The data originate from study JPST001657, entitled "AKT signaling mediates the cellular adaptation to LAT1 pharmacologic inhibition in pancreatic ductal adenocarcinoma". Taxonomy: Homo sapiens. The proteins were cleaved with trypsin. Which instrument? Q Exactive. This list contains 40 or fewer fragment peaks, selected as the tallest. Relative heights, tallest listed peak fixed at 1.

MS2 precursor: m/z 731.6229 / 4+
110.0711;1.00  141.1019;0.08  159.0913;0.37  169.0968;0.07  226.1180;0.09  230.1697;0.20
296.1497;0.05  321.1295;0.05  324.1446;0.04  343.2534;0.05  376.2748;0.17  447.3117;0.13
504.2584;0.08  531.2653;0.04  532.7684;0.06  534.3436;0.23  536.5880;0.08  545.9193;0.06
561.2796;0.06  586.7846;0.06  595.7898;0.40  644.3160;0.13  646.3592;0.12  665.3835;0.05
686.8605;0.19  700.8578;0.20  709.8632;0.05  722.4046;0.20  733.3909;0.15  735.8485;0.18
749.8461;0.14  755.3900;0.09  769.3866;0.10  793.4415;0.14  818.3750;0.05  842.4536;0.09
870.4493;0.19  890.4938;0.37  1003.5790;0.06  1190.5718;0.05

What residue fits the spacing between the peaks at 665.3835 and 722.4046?
Here the gap is 57.0211, a match for glycine (G) with its residue mass of 57.0215.

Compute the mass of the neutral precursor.
The calculation (m/z − 1.00728) × 4 returns 2922.462 Da.

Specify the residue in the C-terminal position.
K, lysine.

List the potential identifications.
1. (tmt)-LSSESHHGGS(ph)PIHWVLPAGMSAK(tmt) (confidence 0.99)

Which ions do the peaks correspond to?
ion	m/z
y1	376.2748
y2	447.3117
y3	534.3436
y4	665.3835
y5	722.4046
y6	793.4415
y7	890.4938
y8	1003.5790
b1	343.2534
b4	646.3592
b5	733.3909
b6	870.4493
b7++	504.2584
b8++	532.7684
b9++	561.2796
b12++	749.8461
b13++	818.3750
b13+++	545.9193
b10-H3PO4	1190.5718
b10-H3PO4++	595.7898
b11-H3PO4++	644.3160
b12-H3PO4++	700.8578
b13-H3PO4++	769.3866
a6	842.4536
int(PA-CO)	141.1019
int(PA)	169.0968
int(PAG)	226.1180
int(HW-CO)	296.1497
int(HW)	324.1446
imm H	110.0711
imm W	159.0913
whole tag	230.1697

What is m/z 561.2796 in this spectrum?
The identity of the m/z 561.2796 peak is b9++: the first 9 residues (LSSESHHGG), charge 2+.

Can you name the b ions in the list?
b1, b4, b5, b6, b7, b8, b9, b12 and b13.

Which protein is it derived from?
YTH domain-containing protein 1 (YTHDC1, Q96MU7), residues 415 to 437.